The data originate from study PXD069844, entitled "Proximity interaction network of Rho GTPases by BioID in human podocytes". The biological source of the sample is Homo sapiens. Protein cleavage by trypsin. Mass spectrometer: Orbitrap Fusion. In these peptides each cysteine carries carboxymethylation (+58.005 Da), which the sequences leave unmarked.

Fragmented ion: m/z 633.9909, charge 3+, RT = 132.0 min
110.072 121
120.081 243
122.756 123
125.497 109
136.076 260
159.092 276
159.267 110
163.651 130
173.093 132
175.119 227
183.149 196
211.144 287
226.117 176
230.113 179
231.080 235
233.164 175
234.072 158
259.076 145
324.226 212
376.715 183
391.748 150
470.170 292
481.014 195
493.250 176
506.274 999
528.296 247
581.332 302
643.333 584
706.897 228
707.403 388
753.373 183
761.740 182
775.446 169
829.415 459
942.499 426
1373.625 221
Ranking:
1. CPTQFPLILWHPYAR (0.99)
Mods: only the fixed ones
Elemental formula: C91H130N22O21S
Calculated mass: 1898.9502 Da
Matched intensity: 65%
Backbone bonds with an ion: 8 of 14
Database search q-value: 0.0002
Protein match: Protein Niban 2 (NIBAN2, Q96TA1)
Residues: 154-168
Neutral mass: 1898.951 Da
Residues whose order the peaks leave open: C1-P2, T3-Q4, F5-L7, P12-A14
Identified fragments:
110.072 121 H immonium
120.081 243 F immonium
122.756 123 ?
125.497 109 ?
136.076 260 Y immonium
159.092 276 W immonium
159.267 110 ?
163.651 130 ?
173.093 132 ?
175.119 227 y1
183.149 196 int(PL-CO)
211.144 287 int(PL)
226.117 176 ?
230.113 179 int(TQ)
231.080 235 a2
233.164 175 ?
234.072 158 ?
259.076 145 b2
324.226 212 ?
376.715 183 ?
391.748 150 ?
470.170 292 b4-H2O
481.014 195 ?
493.250 176 ?
506.274 999 y4
528.296 247 y8++
581.332 302 ?
643.333 584 y5
706.897 228 y11++
707.403 388 y11++ 13C
753.373 183 ?
761.740 182 ?
775.446 169 ?
829.415 459 y6
942.499 426 y7
1373.625 221 ?